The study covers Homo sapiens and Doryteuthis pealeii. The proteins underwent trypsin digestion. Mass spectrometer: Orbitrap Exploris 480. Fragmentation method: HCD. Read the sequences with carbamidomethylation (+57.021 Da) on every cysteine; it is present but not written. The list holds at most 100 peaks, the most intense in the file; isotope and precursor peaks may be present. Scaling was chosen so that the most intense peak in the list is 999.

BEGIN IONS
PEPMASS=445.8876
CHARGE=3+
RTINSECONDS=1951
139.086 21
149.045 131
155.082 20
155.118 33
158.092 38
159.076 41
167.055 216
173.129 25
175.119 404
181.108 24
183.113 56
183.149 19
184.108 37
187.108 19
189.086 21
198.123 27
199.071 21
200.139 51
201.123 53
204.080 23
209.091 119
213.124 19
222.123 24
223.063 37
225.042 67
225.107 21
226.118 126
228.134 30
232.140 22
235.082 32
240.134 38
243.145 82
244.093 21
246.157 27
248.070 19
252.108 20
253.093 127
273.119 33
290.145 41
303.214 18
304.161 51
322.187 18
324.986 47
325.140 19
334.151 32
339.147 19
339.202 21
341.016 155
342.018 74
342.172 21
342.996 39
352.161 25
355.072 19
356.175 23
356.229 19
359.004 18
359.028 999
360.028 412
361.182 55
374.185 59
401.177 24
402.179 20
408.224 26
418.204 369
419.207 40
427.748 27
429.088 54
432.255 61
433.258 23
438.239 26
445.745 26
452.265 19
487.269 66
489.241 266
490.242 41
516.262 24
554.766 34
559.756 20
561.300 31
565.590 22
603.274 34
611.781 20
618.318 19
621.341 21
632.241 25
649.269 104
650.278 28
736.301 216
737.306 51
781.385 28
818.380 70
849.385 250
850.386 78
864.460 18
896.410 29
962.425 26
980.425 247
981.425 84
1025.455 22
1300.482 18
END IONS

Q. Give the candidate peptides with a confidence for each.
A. INKMLSCAGADR (prob. 99%)

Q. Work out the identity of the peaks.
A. y1+ at 175.119, y4+ at 418.204, y5+ at 489.241, y8+ at 849.385, y9+ at 980.425, y7+ at 736.301, y6+ at 649.269, y9+ 13C at 981.425, y8+ 13C at 850.386, b4+ at 487.269, internal NKM at 374.185, y3+ at 361.182, y7+ 13C at 737.306, a2+ at 200.139, y5+ 13C at 490.242, y2+ at 290.145, y4+ 13C at 419.207, y1-NH3+ at 158.092, y11-NH3++ at 603.274, y10++ at 554.766, y2-NH3+ at 273.119, b2+ at 228.134, y6+ 13C at 650.278, y9-H2O+ at 962.425, y6-NH3+ at 632.241, y4-NH3+ at 401.177, internal GAD at 244.093, b3-NH3+ at 339.202, y11++ at 611.781, y6++ at 325.140, b3+ at 356.229

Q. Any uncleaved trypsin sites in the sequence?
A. No cut occurred after K3, so the count is 1.